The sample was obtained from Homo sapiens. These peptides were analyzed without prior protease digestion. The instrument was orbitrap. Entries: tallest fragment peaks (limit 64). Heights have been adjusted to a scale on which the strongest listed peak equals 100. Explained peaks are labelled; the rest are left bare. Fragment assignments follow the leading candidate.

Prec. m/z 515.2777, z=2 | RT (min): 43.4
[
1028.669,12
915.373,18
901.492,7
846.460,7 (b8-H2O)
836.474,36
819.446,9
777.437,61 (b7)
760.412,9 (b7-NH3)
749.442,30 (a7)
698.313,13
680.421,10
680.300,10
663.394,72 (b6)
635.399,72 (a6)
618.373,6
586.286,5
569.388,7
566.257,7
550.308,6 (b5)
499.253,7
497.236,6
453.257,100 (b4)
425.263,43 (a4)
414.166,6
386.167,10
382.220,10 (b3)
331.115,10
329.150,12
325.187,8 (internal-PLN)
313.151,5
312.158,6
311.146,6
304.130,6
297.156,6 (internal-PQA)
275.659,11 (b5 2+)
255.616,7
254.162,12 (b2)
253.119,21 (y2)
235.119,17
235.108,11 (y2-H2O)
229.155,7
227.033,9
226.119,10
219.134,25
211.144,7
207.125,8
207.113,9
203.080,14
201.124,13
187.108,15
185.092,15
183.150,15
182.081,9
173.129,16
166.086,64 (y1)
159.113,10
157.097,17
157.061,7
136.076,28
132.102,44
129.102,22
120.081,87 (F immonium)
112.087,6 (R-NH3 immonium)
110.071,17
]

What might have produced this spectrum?
RPQAPLNSF (prob. 99%)

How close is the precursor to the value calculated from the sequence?
Since the calculated m/z is 515.2774, the error works out to +0.5 ppm.

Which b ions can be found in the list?
b2, b3, b4, b5, b6 and b7.

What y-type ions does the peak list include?
y1 and y2.